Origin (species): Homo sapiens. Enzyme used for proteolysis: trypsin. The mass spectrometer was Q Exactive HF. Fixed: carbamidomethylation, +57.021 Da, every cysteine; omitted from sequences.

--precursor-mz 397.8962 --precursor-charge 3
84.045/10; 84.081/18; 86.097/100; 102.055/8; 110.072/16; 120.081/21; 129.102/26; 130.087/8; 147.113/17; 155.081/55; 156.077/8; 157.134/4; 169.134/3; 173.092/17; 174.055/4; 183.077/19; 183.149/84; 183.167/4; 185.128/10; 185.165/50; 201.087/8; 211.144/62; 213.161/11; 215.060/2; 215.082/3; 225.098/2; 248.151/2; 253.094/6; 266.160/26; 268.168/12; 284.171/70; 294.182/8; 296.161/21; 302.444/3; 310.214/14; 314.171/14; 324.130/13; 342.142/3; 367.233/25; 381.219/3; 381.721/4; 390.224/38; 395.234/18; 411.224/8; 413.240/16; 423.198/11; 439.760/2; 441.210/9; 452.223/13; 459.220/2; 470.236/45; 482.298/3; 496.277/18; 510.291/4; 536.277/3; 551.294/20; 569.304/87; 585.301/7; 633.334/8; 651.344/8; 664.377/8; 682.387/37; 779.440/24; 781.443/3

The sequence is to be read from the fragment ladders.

Converting the precursor at m/z 397.8962 (3+) to neutral mass gives 1190.667 Da.

In the y series, reading runs from the C-terminus and begins at water plus a proton (19.018):
y1 147.113: +128.095 = K
y2 284.171: +137.058 = H
y? 470.236: +186.065 = possibly W, or A + D, or E + G (order not shown)
y? 569.304: +99.068 = V
y? 682.387: +113.083 = L/I
y? 779.440: +97.053 = P
Step from the last y ion to MH+: 412.23 = an unresolved gap

b series, read from the N-terminus, beginning at a proton (1.007):
b2 201.087: +200.080 = possibly A + E (order not shown)
b3 314.171: +113.084 = L/I
b4 413.240: +99.069 = V
b5 510.291: +97.051 = P

Combined: [200.080 Da]LVPLV[186.065 Da]HK. These steps give only the mass of each gap. Mass does not tell L from I, so L stands for either.

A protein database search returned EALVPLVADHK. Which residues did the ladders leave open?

200.080 Da is EA, whose residues add up to 200.080.
186.065 Da is AD, whose residues add up to 186.064.
The peptide's calculated mass is 1190.666 Da.

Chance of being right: 0.99
Identified fragments: 84.045 -> imm E-H2O | 84.081 -> imm K-NH3 | 86.097 -> imm L/I | 102.055 -> a(1) | 110.072 -> imm H | 129.102 -> y(1)-H2O | 130.087 -> y(1)-NH3 | 147.113 -> y(1) | 157.134 -> int AL-CO | 173.092 -> a(2) | 183.077 -> b(2)-H2O | 183.149 -> int PL-CO | 185.128 -> int AL | 185.165 -> int LV-CO | 201.087 -> b(2) | 211.144 -> int PL | 213.161 -> int LV | 225.098 -> int DH-CO | 253.094 -> int DH | 266.160 -> y(2)-H2O | 284.171 -> y(2) | 296.161 -> b(3)-H2O | 310.214 -> int LVP | 314.171 -> b(3) | 324.130 -> int ADH | 381.219 -> y(7)-H2O²⁺ | 390.224 -> y(7)²⁺ | 413.240 -> b(4) | 423.198 -> int VADH | 439.760 -> y(8)²⁺ | 452.223 -> y(4)-H2O | 470.236 -> y(4) | 482.298 -> a(5) | 496.277 -> int PLVAD | 510.291 -> b(5) | 551.294 -> y(5)-H2O | 569.304 -> y(5) | 633.334 -> int PLVADH | 664.377 -> y(6)-H2O | 682.387 -> y(6) | 779.440 -> y(7)